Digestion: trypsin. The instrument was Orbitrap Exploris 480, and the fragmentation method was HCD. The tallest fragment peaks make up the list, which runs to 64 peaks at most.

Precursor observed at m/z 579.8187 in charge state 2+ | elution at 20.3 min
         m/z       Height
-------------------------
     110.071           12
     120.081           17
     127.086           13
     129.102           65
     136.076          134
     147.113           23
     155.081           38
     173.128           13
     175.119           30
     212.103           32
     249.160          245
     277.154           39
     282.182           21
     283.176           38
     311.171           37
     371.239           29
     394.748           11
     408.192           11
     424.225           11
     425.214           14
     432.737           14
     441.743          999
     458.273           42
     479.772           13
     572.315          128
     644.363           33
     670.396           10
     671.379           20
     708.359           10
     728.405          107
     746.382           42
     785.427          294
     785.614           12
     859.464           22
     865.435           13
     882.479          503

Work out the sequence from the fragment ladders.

Converting the precursor at m/z 579.8187 (2+) to neutral mass gives 1157.623 Da.

y ladder from the C-terminus, baseline water + proton = 19.018:
y1 175.119: +156.101 = R
y3 371.239: +196.120 = perhaps P + V (order unknown)
y4 458.273: +87.034 = S
y5 572.315: +114.042 = N
y6 671.379: +99.064 = V
y7 728.405: +57.026 = G
y8 785.427: +57.022 = G
y9 882.479: +97.052 = P
End of the y ladder to MH+: 276.15 = perhaps L/I + Y (order unknown)

What the steps support is [gap 276.15]PGGVNS[gap 196.120]R; they leave the rest open.

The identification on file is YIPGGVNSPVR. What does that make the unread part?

YI accounts for the 276.15 gap (calc. 276.147).
PV accounts for the 196.120 gap (calc. 196.121).
The whole peptide comes to 1157.619 Da, against 1157.623 measured.

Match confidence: confident
Matched peaks: [(175.119, "y1"), (371.239, "y3"), (458.273, "y4"), (572.315, "y5"), (671.379, "y6"), (728.405, "y7"), (785.427, "y8"), (882.479, "y9"), (441.743, "y9++"), (277.154, "b2"), (432.737, "y9-H2O++"), (249.160, "a2"), (127.086, "int. PG-CO"), (155.081, "int. PG"), (212.103, "int. PGG"), (311.171, "int. PGGV"), (425.214, "int. PGGVN"), (136.076, "immonium Y")]